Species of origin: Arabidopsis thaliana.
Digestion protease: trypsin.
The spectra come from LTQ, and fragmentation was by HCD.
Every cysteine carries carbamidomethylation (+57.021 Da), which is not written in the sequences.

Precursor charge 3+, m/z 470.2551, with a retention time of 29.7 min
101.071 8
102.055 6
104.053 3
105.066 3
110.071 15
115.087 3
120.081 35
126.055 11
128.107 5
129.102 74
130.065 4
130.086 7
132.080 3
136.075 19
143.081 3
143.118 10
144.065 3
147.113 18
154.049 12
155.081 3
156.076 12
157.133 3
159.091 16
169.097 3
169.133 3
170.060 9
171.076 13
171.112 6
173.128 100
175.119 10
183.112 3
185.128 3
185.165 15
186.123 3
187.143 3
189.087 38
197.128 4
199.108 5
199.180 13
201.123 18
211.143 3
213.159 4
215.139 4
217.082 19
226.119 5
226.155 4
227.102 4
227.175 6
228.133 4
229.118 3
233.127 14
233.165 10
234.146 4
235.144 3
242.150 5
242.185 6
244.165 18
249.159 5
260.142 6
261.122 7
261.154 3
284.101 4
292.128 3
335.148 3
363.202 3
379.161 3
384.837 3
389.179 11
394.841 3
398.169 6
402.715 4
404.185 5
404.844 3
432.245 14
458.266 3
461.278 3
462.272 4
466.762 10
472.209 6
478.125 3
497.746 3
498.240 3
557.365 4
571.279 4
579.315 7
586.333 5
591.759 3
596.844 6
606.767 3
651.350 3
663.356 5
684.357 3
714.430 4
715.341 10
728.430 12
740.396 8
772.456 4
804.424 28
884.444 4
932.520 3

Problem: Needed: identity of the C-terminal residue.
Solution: Lysine (K).

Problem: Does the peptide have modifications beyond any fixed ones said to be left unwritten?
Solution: No, none.

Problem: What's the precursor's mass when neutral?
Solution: Neutral mass = 3 × (m/z − 1.00728) = 1407.743 Da.

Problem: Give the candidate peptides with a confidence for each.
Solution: SEFLKPQFPTSK - secure

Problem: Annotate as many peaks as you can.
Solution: {"y1 +K": 147.113, "y2 +S": 234.146, "y4 +PT": 432.245, "y5 +F": 579.315, "y7 +PQ": 804.424, "y7(2+)": 402.715, "y8 +K": 932.520, "y8(2+)": 466.762, "y10(2+) +FL": 596.844, "b2 +SE": 217.082, "y1-H2O": 129.102, "y1-NH3": 130.086, "a2": 189.087, "imm. Q": 101.071, "imm. E": 102.055, "imm. F": 120.081}

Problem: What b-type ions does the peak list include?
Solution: b2.

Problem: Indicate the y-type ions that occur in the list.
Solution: y1, y2, y4, y5, y7, y8 and y10.

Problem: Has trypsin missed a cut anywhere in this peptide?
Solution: Zero.